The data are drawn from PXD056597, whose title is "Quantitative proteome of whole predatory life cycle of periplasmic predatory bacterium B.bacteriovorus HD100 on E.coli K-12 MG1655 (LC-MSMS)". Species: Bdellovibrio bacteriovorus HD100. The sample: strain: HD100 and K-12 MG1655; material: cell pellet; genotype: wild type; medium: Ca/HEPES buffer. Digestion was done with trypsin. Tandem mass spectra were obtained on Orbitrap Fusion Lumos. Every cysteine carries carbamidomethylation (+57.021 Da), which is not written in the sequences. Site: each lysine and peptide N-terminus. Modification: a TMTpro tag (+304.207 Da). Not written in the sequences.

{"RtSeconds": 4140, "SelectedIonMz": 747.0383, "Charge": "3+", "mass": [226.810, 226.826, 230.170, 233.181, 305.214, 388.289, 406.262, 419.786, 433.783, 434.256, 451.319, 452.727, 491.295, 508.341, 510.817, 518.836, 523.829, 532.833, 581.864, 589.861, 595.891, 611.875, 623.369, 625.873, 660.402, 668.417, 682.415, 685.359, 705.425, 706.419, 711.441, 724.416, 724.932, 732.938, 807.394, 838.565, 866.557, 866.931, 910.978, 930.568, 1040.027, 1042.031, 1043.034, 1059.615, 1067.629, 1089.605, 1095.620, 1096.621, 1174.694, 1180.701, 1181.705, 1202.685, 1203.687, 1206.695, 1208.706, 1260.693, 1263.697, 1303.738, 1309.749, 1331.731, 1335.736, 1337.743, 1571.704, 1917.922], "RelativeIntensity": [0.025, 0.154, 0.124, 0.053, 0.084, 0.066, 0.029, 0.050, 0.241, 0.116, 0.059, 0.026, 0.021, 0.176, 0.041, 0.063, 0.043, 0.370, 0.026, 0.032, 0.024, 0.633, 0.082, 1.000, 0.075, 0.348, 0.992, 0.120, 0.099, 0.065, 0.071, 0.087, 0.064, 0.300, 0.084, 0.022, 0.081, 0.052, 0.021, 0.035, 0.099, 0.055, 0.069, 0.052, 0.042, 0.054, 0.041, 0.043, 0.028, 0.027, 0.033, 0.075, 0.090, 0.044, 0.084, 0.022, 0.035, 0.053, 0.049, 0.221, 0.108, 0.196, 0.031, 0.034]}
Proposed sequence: WSNDPM[Oxidation]IMGYSEGK, probability 45%; WSNDPMIM[Oxidation]GYSEGK, probability 45%
Observed mass: 2238.093 Da
Peaks accounted for (top candidate):
  305.214 tag ion
  451.319 y1
  491.295 b1
  508.341 y2
  724.416 y4
  807.394 b4